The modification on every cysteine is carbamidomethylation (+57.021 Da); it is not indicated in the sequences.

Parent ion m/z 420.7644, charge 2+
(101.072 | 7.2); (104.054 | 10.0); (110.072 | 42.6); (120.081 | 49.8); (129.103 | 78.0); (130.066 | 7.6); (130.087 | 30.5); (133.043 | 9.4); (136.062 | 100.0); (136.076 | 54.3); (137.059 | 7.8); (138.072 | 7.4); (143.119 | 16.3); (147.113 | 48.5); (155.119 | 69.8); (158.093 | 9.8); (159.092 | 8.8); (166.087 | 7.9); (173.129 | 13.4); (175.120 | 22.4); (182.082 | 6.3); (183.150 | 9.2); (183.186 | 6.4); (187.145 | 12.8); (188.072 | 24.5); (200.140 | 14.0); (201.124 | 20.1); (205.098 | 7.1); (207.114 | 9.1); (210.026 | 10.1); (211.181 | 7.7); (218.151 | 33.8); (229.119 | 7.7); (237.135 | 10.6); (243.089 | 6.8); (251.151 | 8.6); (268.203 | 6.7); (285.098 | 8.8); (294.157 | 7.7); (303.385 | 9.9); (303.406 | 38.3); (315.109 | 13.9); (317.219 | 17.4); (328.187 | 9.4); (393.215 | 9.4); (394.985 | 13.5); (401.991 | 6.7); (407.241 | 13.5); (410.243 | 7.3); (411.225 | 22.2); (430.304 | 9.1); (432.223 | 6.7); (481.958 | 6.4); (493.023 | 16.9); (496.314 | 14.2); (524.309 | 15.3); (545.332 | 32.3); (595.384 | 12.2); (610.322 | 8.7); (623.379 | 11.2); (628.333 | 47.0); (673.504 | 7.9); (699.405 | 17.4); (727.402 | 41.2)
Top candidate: VVPDVIAK
Chance of being right: 95%
Theoretical neutral mass: 839.5117 Da
Precursor error: +3.1 ppm
Matched intensity: 27%
Cleavages seen: 4 of 7
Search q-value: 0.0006
Organism: Drosophila melanogaster
Termini: one end was not made by the enzyme
Order not fixed by the main ion series: V1-P3, V5-I6
Fragment ions: 147.11 [y1] | 218.15 [y2] | 430.30 [y4] | 545.33 [y5] | 411.23 [b4] | 623.38 [b6] | 129.10 [y1-18] | 130.09 [y1-17] | 200.14 [y2-18] | 201.12 [y2-17] | 393.22 [b4-18] | 268.20 [a3] | 595.38 [a6]

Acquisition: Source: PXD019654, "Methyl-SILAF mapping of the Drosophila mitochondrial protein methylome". The specimen is from Drosophila melanogaster. Protein digestion was performed with trypsin. Fragmentation by HCD.